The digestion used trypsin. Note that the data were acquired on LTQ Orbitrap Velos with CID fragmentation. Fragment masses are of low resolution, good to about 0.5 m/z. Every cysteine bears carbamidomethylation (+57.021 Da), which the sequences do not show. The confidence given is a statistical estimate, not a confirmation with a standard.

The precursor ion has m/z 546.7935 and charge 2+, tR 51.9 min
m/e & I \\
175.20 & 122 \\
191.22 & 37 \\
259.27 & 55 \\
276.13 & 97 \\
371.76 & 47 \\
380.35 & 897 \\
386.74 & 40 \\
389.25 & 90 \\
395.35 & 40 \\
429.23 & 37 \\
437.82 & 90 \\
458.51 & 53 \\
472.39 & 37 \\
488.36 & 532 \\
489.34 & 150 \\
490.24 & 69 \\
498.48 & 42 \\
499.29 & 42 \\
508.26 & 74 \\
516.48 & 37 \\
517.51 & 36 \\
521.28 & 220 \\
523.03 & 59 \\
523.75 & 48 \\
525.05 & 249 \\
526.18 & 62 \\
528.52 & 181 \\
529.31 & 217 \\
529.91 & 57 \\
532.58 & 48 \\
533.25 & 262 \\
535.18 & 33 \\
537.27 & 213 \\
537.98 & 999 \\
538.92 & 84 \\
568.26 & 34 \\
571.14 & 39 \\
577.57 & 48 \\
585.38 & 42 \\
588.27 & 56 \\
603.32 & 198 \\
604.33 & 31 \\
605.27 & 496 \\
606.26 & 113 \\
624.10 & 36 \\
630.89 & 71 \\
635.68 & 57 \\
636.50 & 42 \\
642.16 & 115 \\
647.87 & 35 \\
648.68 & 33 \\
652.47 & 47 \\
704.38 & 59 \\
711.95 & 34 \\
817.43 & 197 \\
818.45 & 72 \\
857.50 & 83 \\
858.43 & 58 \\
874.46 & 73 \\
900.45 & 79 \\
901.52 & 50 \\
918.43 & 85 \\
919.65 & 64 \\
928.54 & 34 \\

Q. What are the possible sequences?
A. FADRDVITR
Confidence: 99%

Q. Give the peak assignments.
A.
y1 175.20
y2 276.13
y3 389.25
y4 488.36
y5 603.32
y6++ 380.35
y7 874.46
y7++ 437.82
b5 605.27
b6 704.38
b7 817.43
b8 918.43
y5-H2O 585.38
y7-NH3 857.50
y8-NH3 928.54
b5-NH3 588.27
b8-H2O 900.45
p-H2O++ 537.98
y4 iso1 489.34
y5 iso1 604.33
b5 iso1 606.26
b7 iso1 818.45
y7-NH3 iso1 858.43

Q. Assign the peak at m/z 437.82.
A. m/z 437.82 is labelled y7++, which refers to the last 7 residues (DRDVITR), charge 2+.

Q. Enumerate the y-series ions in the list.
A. y1, y2, y3, y4, y5, y6 and y7.

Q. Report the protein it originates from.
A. Sema domain-containing protein (GIV87, Q5GAC9), residues 29 to 37.